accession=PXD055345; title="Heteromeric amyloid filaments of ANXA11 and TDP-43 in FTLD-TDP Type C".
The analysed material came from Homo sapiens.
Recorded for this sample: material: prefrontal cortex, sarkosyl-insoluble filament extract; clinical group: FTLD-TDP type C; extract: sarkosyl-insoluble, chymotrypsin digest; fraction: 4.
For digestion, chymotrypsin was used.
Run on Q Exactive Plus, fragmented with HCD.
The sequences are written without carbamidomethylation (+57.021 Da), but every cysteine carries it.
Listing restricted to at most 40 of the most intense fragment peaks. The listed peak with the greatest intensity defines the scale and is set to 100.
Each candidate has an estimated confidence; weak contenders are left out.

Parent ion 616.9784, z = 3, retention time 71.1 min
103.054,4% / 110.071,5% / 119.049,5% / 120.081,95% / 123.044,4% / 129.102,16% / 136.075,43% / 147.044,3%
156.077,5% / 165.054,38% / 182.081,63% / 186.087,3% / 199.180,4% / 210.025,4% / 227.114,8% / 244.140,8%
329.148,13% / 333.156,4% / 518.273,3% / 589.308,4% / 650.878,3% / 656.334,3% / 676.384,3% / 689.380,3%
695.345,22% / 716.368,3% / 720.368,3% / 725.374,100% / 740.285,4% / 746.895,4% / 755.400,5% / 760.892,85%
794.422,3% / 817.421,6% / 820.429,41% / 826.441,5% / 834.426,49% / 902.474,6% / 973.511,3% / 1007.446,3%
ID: SRPAPADVPRVSTDAFY
Estimated confidence: 90%
Mods: none | Molecular formula: C82H125N23O26 | Monoisotopic mass: 1847.9166 Da | Mass error: -1.8 ppm | Explained intensity: 72% | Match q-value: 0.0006 | Source protein: Junctional cadherin 5-associated protein (JCAD, Q9P266) | Protein positions: 1130-1146 | Neutral mass: 1847.913 Da
Peak annotations: y1+ at 182.081 | y2+ at 329.148 | b2+ at 244.140 | b7+ at 695.345 | b14++ at 725.374 | b15++ at 760.892 | b16++ at 834.426 | b2-NH3+ at 227.114 | b14-H2O++ at 716.368 | int PRVSTD at 656.334 | imm. F at 120.081 | imm. Y at 136.075